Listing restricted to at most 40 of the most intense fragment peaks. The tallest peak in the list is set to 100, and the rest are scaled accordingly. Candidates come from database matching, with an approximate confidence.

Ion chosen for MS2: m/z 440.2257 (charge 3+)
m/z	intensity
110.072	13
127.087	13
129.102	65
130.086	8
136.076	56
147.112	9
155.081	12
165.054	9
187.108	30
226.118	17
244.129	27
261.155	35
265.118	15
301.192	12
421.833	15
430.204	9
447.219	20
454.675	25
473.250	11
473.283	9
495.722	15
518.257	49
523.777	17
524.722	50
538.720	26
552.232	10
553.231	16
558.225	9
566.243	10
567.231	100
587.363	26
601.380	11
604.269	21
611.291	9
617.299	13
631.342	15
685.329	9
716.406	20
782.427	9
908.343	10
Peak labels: y(1) 147.112; y(2) 261.155; y(4) 447.219; y(5) 518.257; y(6) 631.342; y(9)++ 473.250; y(10)++ 523.777; y(1)-H2O 129.102; y(1)-NH3 130.086; y(2)-NH3 244.129
Ranking: {"NGTTADKIAADNK": "near certain, 99%"}
Molecular formula: C53H91N17O22; Calculated mass: 1317.6525 Da; Share of listed intensity explained: 30%; Cleavages seen: 7 of 12; Source protein: Immunoglobulin G-binding protein A (spa, P38507); Protein positions: 430-442; Precursor neutral mass: 1317.655 Da; Residues whose order the peaks leave open: N1-T3, A5-K7, A10-D11

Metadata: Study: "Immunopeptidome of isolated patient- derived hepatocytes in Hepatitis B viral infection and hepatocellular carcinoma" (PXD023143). The biological material was derived from Homo sapiens. Recorded for this sample: extract: HLA-I bound peptides (immunoprecipitation). The peptides were analyzed without enzymatic digestion. For these measurements the instrument was Orbitrap Fusion Lumos and fragmentation was done by HCD.